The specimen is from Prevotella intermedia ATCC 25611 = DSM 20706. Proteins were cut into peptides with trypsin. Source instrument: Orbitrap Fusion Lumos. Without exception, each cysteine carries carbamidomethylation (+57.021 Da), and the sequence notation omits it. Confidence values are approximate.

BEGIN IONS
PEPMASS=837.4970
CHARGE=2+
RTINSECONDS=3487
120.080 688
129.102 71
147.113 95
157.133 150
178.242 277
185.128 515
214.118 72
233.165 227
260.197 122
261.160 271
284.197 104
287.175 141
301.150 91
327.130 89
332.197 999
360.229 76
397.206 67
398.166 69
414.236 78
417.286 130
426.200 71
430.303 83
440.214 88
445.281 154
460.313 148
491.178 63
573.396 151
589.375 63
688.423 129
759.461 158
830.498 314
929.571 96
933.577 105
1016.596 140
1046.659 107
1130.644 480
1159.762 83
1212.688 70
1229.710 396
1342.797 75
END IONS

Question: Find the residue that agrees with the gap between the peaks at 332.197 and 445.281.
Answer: Gap 113.084: leucine or isoleucine (L/I), residue mass 113.084.

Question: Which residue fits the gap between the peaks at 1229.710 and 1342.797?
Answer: Between the peaks lies a gap of 113.087, matching leucine or isoleucine (L/I), for which the residue mass is 113.084.

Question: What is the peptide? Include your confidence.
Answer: ALFIVNSVAADLSILK
Certainty: 0.99
Next best: nothing close

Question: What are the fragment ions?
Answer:
m/z 120.080: immonium F
m/z 129.102: y1-H2O
m/z 147.113: y1
m/z 157.133: a2
m/z 185.128: b2
m/z 214.118: int VN
m/z 233.165: int LF-CO
m/z 260.197: y2
m/z 261.160: int LF
m/z 301.150: int VNS
m/z 332.197: b3
m/z 360.229: int FIV
m/z 414.236: int IVNS
m/z 417.286: a4
m/z 445.281: b4
m/z 460.313: y4
m/z 573.396: y5
m/z 688.423: y6
m/z 759.461: y7
m/z 830.498: y8
m/z 929.571: y9
m/z 1016.596: y10
m/z 1130.644: y11
m/z 1212.688: y12-NH3
m/z 1229.710: y12
m/z 1342.797: y13

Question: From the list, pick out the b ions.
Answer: b2, b3 and b4.